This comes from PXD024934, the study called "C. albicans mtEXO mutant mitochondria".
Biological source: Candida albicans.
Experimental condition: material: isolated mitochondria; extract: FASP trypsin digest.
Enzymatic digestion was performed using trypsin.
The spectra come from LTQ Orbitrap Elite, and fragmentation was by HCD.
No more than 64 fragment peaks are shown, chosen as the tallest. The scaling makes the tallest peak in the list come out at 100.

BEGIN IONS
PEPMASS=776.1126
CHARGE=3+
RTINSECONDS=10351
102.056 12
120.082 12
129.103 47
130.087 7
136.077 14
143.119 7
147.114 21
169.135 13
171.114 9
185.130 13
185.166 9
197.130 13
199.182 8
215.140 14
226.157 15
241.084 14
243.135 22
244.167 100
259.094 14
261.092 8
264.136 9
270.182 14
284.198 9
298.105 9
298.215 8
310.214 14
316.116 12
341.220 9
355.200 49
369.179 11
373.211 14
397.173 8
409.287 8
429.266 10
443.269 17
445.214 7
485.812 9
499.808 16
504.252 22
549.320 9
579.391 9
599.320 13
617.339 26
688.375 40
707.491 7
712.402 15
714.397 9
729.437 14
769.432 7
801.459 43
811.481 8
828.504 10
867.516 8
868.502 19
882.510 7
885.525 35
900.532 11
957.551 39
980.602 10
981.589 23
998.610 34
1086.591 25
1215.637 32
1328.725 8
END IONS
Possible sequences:
  QYKPVLVGLIEEGVLALMEPK | 0.99
Modified residues: none
Error: +6.1 ppm
Intensity explained: 91%
Protein: V-type proton ATPase subunit E (VMA4, O94072)
Protein positions: 111-131
Protein's organism: Candida albicans
Order not fixed by the main ion series: Q1-L6
Annotated peaks: 102.056 is imm(E) | 129.103 is y1-H2O | 130.087 is y1-NH3 | 136.077 is imm(Y) | 143.119 is GL-CO internal | 147.114 is y1 | 169.135 is PV-CO internal | 171.114 is GL internal | 185.130 is LA internal | 197.130 is PV internal | 215.140 is IE-CO internal | 226.157 is y2-H2O | 241.084 is EE-H2O internal | 243.135 is IE internal | 244.167 is y2 | 259.094 is EE internal | 261.092 is ME internal | 264.136 is a2 | 270.182 is LVG internal | 284.198 is GLI internal | 298.105 is EEG-H2O internal | 298.215 is LAL internal | 310.214 is PVL internal | 316.116 is EEG internal | 341.220 is GVLA internal | 355.200 is y3-H2O | 373.211 is y3 | 409.287 is PVLV internal | 443.269 is b8++ | 445.214 is ALME internal | 499.808 is b9++ | 504.252 is y4 | 579.391 is PVLVGL internal | 599.320 is b5-NH3 | 617.339 is y5 | 688.375 is y6 | 712.402 is b6-NH3 | 729.437 is b6 | 801.459 is y7 | 811.481 is b7-NH3 | 828.504 is b7 | 867.516 is b8-H2O | 868.502 is b8-NH3 | 882.510 is y8-H2O | 885.525 is b8 | 900.532 is y8 | 957.551 is y9 | 980.602 is b9-H2O | 981.589 is b9-NH3 | 998.610 is b9 | 1086.591 is y10 | 1215.637 is y11 | 1328.725 is y12